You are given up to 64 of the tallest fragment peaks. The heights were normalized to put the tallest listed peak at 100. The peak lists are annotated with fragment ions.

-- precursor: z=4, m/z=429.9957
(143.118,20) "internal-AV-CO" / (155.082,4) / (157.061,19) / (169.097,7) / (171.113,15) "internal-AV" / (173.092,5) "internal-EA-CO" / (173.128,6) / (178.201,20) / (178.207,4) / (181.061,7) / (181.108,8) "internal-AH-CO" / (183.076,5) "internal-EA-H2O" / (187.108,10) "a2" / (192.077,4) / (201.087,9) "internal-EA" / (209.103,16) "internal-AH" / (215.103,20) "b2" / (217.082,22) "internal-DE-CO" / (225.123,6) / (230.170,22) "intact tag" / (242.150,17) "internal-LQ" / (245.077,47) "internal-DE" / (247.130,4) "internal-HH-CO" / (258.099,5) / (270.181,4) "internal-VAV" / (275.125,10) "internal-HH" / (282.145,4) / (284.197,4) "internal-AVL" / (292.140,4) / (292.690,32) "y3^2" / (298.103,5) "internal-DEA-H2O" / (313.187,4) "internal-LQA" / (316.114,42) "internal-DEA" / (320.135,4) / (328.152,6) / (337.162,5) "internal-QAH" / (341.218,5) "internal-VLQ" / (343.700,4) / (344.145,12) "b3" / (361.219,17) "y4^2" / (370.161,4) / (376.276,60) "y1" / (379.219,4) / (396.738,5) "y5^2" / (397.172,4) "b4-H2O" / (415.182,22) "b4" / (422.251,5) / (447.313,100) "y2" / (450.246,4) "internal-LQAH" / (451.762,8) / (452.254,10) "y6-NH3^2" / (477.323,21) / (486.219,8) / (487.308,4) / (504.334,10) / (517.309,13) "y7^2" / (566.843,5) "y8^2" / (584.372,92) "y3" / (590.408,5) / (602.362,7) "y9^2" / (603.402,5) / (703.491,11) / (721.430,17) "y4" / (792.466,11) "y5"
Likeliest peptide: VDEAVAVLQAHHAK(+229.16), probability 0.99
Molecular formula: C73[13C]4H126N21[15N]O22
Matched intensity: 79%
Bond coverage: 11 of 13
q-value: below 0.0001

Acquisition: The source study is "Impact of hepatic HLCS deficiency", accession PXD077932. The sample comes from Mus musculus. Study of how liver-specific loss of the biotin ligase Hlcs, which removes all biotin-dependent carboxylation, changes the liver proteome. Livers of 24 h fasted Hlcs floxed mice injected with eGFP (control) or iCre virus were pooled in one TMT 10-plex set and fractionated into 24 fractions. Conditions of this sample: run type: fraction series; material: liver; genotype: Hlcs floxed; time: 24 h fasted; tmt mix: eGFP-injected control and iCre-injected Hlcs liver knockout; fraction: 17. Peptides were generated by digestion with trypsin. Spectra were recorded on Orbitrap Fusion Lumos using HCD fragmentation.